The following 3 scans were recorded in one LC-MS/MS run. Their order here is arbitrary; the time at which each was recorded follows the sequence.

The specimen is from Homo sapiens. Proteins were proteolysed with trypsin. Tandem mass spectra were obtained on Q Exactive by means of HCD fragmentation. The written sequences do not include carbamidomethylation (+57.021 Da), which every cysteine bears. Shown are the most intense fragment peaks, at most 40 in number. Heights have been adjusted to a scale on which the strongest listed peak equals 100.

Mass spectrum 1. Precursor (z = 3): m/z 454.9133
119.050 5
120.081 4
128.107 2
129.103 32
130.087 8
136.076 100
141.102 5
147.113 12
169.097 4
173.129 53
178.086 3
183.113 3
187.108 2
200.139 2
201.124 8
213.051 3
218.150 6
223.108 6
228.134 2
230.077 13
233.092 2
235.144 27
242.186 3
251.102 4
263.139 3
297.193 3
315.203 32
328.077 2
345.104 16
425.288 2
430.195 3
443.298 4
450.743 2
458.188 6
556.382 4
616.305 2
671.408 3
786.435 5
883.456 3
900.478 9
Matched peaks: 147.113 y1 +K | 218.150 y2 +A | 315.203 y3 +P | 443.298 y4 +K | 556.382 y5 +L | 671.408 y6 +D | 786.435 y7 +D | 900.478 y8 +N | 450.743 y8++ | 263.139 b2 +VY | 129.103 y1-H2O | 130.087 y1-NH3 | 200.139 y2-H2O | 201.124 y2-NH3 | 297.193 y3-H2O | 425.288 y4-H2O | 883.456 y8-NH3 | 235.144 a2 | 141.102 int. PA-CO | 169.097 int. PA | 223.108 int. YS-CO | 228.134 int. LN | 230.077 int. ND | 233.092 int. YS-H2O | 242.186 int. LK | 251.102 int. YS | 345.104 int. NDD | 430.195 int. SLND | 458.188 int. LNDD | 136.076 Imm-Y
Likeliest peptide: VYSLNDDLKPAK (confidence 99%)
Eluted at 19.1 min

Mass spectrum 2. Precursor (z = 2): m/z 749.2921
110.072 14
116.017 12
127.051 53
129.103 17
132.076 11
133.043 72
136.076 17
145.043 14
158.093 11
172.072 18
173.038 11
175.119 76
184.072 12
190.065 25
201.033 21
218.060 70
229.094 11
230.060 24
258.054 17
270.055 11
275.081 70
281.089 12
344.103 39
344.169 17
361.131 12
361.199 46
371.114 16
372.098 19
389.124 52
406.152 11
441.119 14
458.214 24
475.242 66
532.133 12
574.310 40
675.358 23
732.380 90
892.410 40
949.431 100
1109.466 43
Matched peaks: 175.119 y1 +R | 361.199 y2 +W | 475.242 y3 +N | 574.310 y4 +V | 675.358 y5 +T | 732.380 y6 +G | 892.410 y7 +C | 949.431 y8 +G | 1109.466 y9 +C | 218.060 b2 +CG | 275.081 b3 +G | 389.124 b4 +N | 158.093 y1-NH3 | 344.169 y2-NH3 | 458.214 y3-NH3 | 371.114 b4-H2O | 372.098 b4-NH3 | 532.133 b5-NH3 | 133.043 a1 | 190.065 a2 | 361.131 a4 | 172.072 int. GN | 229.094 int. GGN
Likeliest peptide: CGGNCGCGTVNWR (confidence 99%)
Eluted at 17.2 min

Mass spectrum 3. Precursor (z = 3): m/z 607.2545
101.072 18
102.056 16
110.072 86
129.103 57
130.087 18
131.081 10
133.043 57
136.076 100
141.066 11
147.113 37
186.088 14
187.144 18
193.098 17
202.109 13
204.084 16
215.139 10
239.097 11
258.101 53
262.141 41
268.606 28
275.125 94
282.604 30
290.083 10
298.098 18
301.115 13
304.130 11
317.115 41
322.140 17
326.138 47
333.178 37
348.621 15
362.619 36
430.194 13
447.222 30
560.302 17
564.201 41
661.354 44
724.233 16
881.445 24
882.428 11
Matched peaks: 147.113 y1 +K | 262.141 y2 +D | 333.178 y3 +A | 447.222 y4 +N | 560.302 y5 +L | 661.354 y6 +T | 881.445 y8 +GY | 275.125 b2 +HH | 564.201 b4 +CE | 282.604 b4++ | 724.233 b5 +C | 362.619 b5++ | 129.103 y1-H2O | 130.087 y1-NH3 | 430.194 y4-NH3 | 186.088 int. QG | 187.144 int. TL-CO | 215.139 int. TL | 290.083 int. CE | 298.098 int. HC | 301.115 int. NAD | 304.130 int. GYT-H2O | 322.140 int. GYT | 101.072 Imm-Q | 102.056 Imm-E | 110.072 Imm-H | 133.043 Imm-C(cam) | 136.076 Imm-Y
Likeliest peptide: HHCECSQGYTLNADK (confidence 99%)
Eluted at 12.2 min